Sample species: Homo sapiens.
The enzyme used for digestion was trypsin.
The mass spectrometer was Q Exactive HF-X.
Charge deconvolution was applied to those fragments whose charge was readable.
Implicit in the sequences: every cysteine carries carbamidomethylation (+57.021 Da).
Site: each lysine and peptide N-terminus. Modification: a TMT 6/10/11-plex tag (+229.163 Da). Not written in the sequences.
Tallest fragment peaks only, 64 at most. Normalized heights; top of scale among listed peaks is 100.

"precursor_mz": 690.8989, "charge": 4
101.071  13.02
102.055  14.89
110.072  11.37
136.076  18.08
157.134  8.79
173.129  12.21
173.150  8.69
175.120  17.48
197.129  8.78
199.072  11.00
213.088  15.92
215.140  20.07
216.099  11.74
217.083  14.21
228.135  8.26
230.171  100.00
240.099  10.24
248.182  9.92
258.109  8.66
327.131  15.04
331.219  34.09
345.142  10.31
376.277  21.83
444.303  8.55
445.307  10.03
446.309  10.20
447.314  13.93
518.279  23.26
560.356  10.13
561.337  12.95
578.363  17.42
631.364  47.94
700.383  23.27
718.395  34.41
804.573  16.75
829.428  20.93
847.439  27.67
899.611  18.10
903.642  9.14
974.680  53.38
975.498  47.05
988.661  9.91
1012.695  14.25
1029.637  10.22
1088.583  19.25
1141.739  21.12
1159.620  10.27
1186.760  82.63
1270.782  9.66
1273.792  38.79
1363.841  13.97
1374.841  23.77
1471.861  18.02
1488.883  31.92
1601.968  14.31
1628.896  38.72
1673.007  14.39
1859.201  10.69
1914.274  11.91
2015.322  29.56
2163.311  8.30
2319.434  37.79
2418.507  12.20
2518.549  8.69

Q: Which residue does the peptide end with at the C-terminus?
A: K, that is, lysine.

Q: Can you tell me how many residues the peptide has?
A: It has 20 residues.

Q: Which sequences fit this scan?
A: SNSLSEQLAINTSPDAVKAK
Probability: 0.99

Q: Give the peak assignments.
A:
immonium Q: 101.071
immonium E: 102.055
SE-H2O internal: 199.072
PD internal: 213.088
NT internal: 216.099
SE internal: 217.083
IN internal: 228.135
cleaved tag: 230.171
EQ-H2O internal: 240.099
EQ internal: 258.109
SEQ-H2O internal: 327.131
SEQ internal: 345.142
y1: 376.277
y2: 447.314
b3: 518.279
b4: 631.364
b5-H2O: 700.383
b5: 718.395
y3: 804.573
b6-H2O: 829.428
b6: 847.439
y4: 903.642
y5: 974.680
b7: 975.498
b8: 1088.583
b9: 1159.620
y7: 1186.760
y8: 1273.792
y9: 1374.841
y10-NH3: 1471.861
y10: 1488.883
y11: 1601.968
y12: 1673.007